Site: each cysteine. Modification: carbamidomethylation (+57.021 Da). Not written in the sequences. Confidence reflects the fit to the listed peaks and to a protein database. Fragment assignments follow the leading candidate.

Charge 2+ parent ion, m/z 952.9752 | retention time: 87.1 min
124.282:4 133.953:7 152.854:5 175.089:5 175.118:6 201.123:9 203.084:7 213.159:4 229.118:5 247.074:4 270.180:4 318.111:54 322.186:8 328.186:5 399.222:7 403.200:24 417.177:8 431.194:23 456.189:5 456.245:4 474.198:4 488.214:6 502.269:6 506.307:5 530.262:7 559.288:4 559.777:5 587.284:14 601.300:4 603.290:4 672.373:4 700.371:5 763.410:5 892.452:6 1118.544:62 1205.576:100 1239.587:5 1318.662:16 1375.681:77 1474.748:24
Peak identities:
175.118,y1 +R
322.186,y2 +F
506.307,y4 +AI
763.410,y6 +QE
892.452,y7 +E
1118.544,y9 +PE
559.777,y9++
1205.576,y10 +S
603.290,y10++
1318.662,y11 +I
1375.681,y12 +G
1474.748,y13 +V
203.084,b2 +AM
318.111,b3 +D
431.194,b4 +I
530.262,b5 +V
587.284,b6 +G
700.371,b7 +I
175.089,a2
403.200,a4
502.269,a5
559.288,a6
672.373,a7
201.123,IS internal
213.159,IV internal
229.118,DI internal
247.074,MD internal
270.180,IVG internal
328.186,DIV internal
Proposed sequence: AMDIVGISPEEQEAIFR (near certain, 99%)
Formula: C83H133N21O28S
Matched intensity: 90%
Bond coverage: 12 of 16
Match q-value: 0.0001
Protein match: Uncharacterized protein (AXG93_4225s1010, A0A176WRP2)
Species: Marchantia polymorpha
Precursor neutral mass: 1903.936 Da

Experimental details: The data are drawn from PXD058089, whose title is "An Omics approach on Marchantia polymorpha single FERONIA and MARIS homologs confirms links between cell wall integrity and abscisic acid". Sample organism: Marchantia polymorpha. Sample conditions: run type: fraction series; material: thallus with rhizoids; pooled conditions: Tak-1, Tak-2, Mpfer-1, Mpmri-1; extract: strong cation exchange fractionation; fraction: SCX fraction 5. The proteins underwent trypsin digestion. The measurements used Q Exactive Plus as the mass spectrometer and HCD for fragmentation.